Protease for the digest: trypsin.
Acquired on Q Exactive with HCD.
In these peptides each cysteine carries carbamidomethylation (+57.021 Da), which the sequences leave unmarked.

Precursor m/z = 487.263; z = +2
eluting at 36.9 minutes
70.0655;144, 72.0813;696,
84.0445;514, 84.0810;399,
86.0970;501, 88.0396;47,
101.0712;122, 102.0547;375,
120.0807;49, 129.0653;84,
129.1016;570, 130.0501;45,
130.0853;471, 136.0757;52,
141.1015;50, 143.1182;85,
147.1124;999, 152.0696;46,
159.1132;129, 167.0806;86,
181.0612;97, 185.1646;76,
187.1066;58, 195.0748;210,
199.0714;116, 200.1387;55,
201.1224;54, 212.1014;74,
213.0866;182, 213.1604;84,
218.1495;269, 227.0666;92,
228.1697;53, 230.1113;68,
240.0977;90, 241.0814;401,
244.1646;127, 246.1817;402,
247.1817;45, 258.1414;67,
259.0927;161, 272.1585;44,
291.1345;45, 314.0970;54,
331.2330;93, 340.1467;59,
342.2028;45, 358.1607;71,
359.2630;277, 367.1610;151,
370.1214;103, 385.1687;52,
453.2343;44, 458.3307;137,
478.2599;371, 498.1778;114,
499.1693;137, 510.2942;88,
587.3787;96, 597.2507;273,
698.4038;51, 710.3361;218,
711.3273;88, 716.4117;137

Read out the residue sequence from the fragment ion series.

Neutral mass 972.511 Da (precursor m/z 487.263, 2+).

y series from the C-terminal end, starting value H2O + H+ (19.018):
y1 147.1124: +128.0946 = K
y2 246.1817: +99.0693 = V
y3 359.2630: +113.0813 = L/I
y4 458.3307: +99.0677 = V
y5 587.3787: +129.0480 = E
y6 716.4117: +129.0330 = E
How far from the last y ion to MH+? 257.11 = possibly A + W, or E + Q (order not shown)

So far the sequence reads [257.11]EEVLVK, with masses in place of the unread parts. L = Leu or Ile.

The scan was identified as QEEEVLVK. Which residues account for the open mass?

257.11 Da is QE, whose residues add up to 257.101.
Whole peptide: calculated 972.513 Da, measured 972.511.

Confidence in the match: 99%
Ions assigned: 147.1124 [y1], 246.1817 [y2], 359.2630 [y3], 458.3307 [y4], 587.3787 [y5], 716.4117 [y6], 129.1016 [y1-18], 130.0853 [y1-17], 228.1697 [y2-18], 698.4038 [y6-18], 240.0977 [b2-18], 241.0814 [b2-17], 370.1214 [b3-17], 498.1778 [b4-18], 499.1693 [b4-17], 597.2507 [b5-18], 710.3361 [b6-18], 711.3273 [b6-17], 101.0712 [a1], 230.1113 [a2], 478.2599 [p-18(2+)], 185.1646 [internal VL-28], 213.1604 [internal VL], 259.0927 [internal EE], 340.1467 [internal EEV-18], 342.2028 [internal EVL], 358.1607 [internal EEV], 72.0813 [V immonium], 84.0445 [E-18 immonium], 84.0810 [K-17 immonium], 86.0970 [L/I immonium], 102.0547 [E immonium]